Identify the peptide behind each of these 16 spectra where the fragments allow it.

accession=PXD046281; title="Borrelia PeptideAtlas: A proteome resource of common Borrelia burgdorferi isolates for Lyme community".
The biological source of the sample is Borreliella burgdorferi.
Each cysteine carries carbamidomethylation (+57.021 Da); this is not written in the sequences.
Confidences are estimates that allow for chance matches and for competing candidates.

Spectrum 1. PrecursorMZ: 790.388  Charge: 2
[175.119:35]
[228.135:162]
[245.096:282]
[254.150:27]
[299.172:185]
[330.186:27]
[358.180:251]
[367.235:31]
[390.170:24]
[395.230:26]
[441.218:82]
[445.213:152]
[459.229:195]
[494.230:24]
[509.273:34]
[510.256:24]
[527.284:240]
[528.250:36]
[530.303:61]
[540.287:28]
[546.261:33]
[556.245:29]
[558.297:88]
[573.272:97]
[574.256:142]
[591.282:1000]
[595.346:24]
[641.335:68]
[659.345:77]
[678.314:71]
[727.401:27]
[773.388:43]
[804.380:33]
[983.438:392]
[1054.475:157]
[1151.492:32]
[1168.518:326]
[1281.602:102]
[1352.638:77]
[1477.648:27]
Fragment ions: none
Candidate sequences: no reliable match

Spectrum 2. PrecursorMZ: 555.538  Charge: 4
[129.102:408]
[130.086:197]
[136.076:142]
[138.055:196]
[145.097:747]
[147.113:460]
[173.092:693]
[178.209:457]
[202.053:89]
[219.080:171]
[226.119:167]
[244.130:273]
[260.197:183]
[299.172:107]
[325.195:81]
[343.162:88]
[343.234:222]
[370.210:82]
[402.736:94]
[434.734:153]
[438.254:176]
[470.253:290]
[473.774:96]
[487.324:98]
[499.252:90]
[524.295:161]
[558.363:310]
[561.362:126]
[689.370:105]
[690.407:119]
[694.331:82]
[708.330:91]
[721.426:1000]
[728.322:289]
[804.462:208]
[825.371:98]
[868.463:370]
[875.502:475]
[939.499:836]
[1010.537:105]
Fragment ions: none
Candidate sequences: no reliable match

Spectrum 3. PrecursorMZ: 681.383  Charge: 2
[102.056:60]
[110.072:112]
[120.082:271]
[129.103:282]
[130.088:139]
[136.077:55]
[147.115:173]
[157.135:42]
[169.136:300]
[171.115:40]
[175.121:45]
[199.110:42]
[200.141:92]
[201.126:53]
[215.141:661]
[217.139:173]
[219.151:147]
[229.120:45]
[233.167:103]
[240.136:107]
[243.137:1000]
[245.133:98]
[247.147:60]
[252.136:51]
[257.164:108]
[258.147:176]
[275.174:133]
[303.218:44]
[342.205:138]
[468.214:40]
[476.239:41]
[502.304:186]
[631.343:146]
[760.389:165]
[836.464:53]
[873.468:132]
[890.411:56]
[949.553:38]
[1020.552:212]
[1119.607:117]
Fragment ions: none
Candidate sequences: unknown

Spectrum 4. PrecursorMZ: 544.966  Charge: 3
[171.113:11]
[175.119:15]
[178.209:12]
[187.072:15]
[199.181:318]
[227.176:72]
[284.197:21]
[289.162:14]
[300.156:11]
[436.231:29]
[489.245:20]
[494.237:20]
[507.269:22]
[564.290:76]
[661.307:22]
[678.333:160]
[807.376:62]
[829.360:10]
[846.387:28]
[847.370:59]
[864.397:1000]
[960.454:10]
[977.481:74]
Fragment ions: none
Candidate sequences: unassigned

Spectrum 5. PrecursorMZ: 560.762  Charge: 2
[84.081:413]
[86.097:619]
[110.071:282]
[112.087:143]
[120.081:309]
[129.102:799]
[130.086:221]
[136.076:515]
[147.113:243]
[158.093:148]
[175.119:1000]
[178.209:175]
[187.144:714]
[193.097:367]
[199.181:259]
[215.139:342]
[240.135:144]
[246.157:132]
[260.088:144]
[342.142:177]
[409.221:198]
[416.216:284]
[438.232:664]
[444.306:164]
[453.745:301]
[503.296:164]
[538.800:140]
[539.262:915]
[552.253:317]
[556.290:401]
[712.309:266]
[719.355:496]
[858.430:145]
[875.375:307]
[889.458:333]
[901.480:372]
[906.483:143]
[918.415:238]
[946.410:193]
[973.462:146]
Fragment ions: none
Candidate sequences: no peptide assigned

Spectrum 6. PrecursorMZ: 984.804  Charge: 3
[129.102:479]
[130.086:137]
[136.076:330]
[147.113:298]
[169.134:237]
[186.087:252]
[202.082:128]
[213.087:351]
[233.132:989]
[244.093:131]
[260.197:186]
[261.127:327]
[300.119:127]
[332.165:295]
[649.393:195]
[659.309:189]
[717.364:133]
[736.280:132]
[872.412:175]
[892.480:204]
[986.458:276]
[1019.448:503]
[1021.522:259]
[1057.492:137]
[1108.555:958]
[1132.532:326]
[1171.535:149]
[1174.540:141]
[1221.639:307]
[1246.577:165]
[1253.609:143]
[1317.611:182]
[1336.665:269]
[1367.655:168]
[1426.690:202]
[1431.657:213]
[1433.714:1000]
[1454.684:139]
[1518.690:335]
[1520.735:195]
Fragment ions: {"y1 +K": 147.11, "y2 +L": 260.20, "y5 +FEL": 649.39, "y7 +NE": 892.48, "y8 +E": 1021.52, "y9 +S": 1108.56, "y10 +I": 1221.64, "y11 +D": 1336.67, "y12 +P": 1433.71, "y12²⁺": 717.36, "b2 +M[Oxidation]I": 261.13, "b3 +A": 332.17, "b9": 1019.45, "b10 +I": 1132.53, "b11 +N": 1246.58, "b12 +A": 1317.61, "b12²⁺": 659.31, "b13 +N": 1431.66, "b14 +S": 1518.69, "y1-H2O": 129.10, "y1-NH3": 130.09, "b12-CH4SO": 1253.61, "b13-CH4SO": 1367.66, "b14-CH4SO": 1454.68, "a2": 233.13, "internal NA": 186.09, "internal NS": 202.08, "internal PD": 213.09, "internal EN": 244.09, "internal SPD": 300.12}
Candidate sequences:
* M[Oxidation]IAN[Deamidated]GRETEINANSPDISENEFELLK with an M+1 precursor | strong

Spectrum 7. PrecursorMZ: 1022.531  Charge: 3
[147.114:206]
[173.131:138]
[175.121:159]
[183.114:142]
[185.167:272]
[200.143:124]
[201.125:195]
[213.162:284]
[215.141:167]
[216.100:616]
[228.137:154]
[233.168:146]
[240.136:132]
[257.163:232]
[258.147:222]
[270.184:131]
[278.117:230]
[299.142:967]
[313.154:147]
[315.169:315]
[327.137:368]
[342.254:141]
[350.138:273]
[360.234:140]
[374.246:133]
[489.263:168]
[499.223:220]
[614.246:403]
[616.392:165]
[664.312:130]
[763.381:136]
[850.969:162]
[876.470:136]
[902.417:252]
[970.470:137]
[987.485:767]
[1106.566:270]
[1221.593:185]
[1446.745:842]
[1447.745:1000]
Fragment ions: none
Candidate sequences: no reliable match

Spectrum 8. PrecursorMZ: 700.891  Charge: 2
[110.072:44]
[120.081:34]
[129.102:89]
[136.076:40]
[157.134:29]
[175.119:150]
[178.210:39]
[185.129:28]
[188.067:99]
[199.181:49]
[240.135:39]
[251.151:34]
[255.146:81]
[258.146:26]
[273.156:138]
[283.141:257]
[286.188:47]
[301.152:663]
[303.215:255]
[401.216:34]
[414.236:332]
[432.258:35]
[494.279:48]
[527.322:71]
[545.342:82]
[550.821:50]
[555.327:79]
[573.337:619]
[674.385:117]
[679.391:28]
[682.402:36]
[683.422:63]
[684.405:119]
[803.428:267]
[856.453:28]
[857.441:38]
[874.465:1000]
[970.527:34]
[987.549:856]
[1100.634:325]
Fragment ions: {"y1 +R": 175.12, "y2 +K": 303.22, "y3 +E": 432.26, "y4 +I": 545.34, "y5 +E": 674.39, "y6 +E": 803.43, "y7 +A": 874.47, "y8 +I": 987.55, "y8²⁺": 494.28, "y9 +L": 1100.63, "y9²⁺": 550.82, "y2-NH3": 286.19, "y7-H2O": 856.45, "y7-NH3": 857.44, "y8-NH3": 970.53, "internal IA-CO": 157.13, "internal IA": 185.13, "internal EK-H2O": 240.14, "internal EK": 258.15}
Candidate sequences:
* [Acetyl]-GSLLIAEEIEKR with an M+1 precursor | strong

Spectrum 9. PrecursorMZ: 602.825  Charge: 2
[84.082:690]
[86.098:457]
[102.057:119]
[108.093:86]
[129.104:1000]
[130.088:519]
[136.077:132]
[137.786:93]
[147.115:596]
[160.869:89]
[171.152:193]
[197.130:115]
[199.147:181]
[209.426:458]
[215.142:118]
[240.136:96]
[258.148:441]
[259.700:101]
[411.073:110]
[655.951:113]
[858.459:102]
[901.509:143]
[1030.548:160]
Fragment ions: none
Candidate sequences: unknown

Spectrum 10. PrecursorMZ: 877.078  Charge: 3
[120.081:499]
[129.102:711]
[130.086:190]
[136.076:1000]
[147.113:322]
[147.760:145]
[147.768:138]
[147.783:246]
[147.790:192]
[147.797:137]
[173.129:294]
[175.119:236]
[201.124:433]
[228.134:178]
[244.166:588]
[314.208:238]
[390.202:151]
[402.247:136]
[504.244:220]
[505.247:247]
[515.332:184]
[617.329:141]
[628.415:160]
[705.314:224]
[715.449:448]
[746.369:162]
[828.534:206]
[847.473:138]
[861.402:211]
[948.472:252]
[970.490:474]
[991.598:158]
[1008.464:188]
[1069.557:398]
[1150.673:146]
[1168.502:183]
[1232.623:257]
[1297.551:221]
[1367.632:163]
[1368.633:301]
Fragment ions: {"y1 +K": 147.11, "y3 +NE": 390.20, "y4 +N": 504.24, "y5 +I": 617.33, "y6 +E": 746.37, "y7 +D": 861.40, "y8 +F": 1008.46, "y9 +C": 1168.50, "y10 +E": 1297.55, "b9": 970.49, "b10 +V": 1069.56, "b11 +Y": 1232.62, "y1-H2O": 129.10, "y1-NH3": 130.09, "internal IN": 228.13, "imm F": 120.08, "imm Y": 136.08, "y4+i": 505.25}
Candidate sequences:
* KLAEENGIDVYVECFDEINNEK with an M+1 precursor | very strong

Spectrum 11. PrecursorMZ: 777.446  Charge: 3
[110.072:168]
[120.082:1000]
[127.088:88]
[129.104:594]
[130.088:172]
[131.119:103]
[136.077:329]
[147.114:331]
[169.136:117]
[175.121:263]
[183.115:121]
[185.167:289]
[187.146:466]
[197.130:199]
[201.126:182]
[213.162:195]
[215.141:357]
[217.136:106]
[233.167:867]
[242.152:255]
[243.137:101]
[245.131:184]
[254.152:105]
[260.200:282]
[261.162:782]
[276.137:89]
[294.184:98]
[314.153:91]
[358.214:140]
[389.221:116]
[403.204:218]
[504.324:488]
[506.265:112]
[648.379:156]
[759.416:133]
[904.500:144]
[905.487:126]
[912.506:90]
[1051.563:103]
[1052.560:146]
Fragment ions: none
Candidate sequences: no confident match

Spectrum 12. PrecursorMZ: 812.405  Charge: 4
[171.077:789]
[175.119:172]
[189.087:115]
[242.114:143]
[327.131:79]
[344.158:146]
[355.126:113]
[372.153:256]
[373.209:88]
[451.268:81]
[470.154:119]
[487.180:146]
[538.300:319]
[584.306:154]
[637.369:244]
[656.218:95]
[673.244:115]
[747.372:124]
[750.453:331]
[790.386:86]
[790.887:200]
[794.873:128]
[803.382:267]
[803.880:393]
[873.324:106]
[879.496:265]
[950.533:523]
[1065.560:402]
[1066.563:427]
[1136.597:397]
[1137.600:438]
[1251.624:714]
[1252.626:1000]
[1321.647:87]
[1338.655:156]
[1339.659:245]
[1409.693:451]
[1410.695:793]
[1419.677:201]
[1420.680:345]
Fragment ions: none
Candidate sequences: no reliable match

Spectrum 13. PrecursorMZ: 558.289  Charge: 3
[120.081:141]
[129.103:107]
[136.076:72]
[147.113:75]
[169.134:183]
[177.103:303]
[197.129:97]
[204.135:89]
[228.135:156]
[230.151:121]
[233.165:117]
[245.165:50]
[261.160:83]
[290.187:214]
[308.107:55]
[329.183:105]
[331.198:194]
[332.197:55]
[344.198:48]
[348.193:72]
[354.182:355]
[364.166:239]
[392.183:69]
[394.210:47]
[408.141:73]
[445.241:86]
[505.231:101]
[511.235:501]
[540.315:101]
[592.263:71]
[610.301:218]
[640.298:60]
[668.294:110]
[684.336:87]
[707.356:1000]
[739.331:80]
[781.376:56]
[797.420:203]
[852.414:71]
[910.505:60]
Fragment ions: {"y1 +K": 147.11, "y2 +G": 204.14, "y3 +C": 364.17, "y4 +F": 511.24, "y5 +V": 610.30, "y6 +P": 707.36, "y6²⁺": 354.18, "b2 +FI": 261.16, "b4 +ED": 505.23, "b5 +Y": 668.29, "b6 +L": 781.38, "b7 +A": 852.41, "y1-H2O": 129.10, "a2": 233.17, "a5": 640.30, "internal PV-CO": 169.13, "internal PV": 197.13, "internal FC": 308.11, "internal PVF": 344.20, "internal YLA": 348.19, "internal DYL": 392.18, "internal EDY": 408.14, "imm F": 120.08, "imm Y": 136.08}
Candidate sequences:
* FIEDYLAIPVFCGK with an M+1 precursor | very strong

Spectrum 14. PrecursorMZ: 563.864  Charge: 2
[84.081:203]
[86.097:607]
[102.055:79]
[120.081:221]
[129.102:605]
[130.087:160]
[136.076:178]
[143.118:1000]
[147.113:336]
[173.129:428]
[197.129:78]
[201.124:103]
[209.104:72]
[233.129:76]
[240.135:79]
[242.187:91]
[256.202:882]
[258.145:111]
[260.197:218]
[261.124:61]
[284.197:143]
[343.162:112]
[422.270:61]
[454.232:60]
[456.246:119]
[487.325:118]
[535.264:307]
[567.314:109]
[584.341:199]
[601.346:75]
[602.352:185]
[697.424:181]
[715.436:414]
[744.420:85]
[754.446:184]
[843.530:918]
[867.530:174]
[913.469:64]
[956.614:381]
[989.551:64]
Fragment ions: {"y1 +K": 147.11, "y2 +L": 260.20, "y8": 843.53, "y8²⁺": 422.27, "y9 +L": 956.61, "b2 +[Acetyl]-KL": 284.20, "b7": 754.45, "b8 +L": 867.53, "y1-H2O": 129.10, "y1-NH3": 130.09, "y2-H2O": 242.19, "a1": 143.12, "a2": 256.20, "imm K-NH3": 84.08, "imm L/I": 86.10}
Candidate sequences:
* [Acetyl]-KLVKN[Deamidated]GALLK | very strong

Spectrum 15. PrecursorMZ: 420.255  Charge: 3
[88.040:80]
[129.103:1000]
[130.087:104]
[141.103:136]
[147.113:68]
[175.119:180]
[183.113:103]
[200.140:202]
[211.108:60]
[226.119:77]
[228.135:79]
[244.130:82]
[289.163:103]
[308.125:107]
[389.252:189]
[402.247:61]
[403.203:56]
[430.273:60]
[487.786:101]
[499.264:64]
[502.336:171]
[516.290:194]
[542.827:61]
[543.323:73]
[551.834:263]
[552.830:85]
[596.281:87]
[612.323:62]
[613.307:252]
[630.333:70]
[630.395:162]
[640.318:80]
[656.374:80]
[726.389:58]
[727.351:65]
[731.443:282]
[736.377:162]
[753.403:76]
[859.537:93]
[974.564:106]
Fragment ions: none
Candidate sequences: none found

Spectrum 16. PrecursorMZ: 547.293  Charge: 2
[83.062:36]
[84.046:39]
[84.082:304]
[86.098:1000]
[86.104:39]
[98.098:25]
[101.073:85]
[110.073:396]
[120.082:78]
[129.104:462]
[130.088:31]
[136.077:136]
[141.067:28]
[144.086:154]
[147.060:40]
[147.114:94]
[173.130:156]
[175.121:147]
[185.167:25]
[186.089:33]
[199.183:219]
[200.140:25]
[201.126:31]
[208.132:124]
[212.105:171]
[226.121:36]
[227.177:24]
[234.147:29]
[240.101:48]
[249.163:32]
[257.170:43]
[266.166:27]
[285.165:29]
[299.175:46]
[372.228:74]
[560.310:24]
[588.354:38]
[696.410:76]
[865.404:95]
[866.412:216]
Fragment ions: none
Candidate sequences: no reliable match